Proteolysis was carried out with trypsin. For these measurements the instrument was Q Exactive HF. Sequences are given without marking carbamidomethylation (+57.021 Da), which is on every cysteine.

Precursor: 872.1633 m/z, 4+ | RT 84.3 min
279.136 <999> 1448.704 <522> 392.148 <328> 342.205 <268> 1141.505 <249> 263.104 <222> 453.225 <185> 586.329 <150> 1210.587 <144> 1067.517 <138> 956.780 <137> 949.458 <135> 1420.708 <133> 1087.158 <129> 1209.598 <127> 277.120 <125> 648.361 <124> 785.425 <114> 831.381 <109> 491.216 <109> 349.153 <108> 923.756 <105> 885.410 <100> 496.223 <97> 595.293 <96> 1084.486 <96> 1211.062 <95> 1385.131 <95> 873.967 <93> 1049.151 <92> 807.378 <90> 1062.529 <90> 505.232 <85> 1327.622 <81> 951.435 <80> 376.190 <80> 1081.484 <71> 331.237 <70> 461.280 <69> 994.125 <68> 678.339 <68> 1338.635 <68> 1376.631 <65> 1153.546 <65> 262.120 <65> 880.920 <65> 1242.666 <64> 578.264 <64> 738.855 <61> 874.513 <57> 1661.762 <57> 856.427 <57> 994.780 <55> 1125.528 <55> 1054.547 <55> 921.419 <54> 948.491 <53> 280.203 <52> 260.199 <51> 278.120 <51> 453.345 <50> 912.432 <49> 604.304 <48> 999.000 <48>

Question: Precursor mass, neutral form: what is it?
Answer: The calculation (m/z − 1.00728) × 4 returns 3484.624 Da.

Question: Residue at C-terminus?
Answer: Residue: lysine (K).

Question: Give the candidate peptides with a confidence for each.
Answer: IIDFEVDSFNGDHVHVGEHEFNYHSTEALK
ID confidence: 99%

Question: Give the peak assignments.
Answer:
y2: 260.199
y3: 331.237
y6: 648.361
y7: 785.425
y8: 948.491
y9: 1062.529
y10: 1209.598
y11: 1338.635
y14: 1661.762
y14++: 831.381
y15++: 880.920
y16++: 949.458
y17++: 999.000
y18++: 1067.517
y20++: 1153.546
y21+++: 807.378
y23++: 1327.622
y23+++: 885.410
y24++: 1385.131
y24+++: 923.756
y25+++: 956.780
y28+++: 1087.158
b3: 342.205
y24-NH3++: 1376.631
int SFN: 349.153
int IDF: 376.190
int DFE: 392.148
int DFEV: 491.216
int IDFE: 505.232

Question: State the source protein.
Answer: Putative vitellogenin-2 (A0A4D5RGL4, Ixodes scapularis), residues 65 to 94; it is shared, with other genes numbering 2.

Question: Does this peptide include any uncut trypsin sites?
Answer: It has none.

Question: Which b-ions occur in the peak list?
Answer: b3.

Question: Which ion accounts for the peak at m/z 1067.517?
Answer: m/z 1067.517 is y18++: the last 18 residues (HVHVGEHEFNYHSTEALK), charge 2+.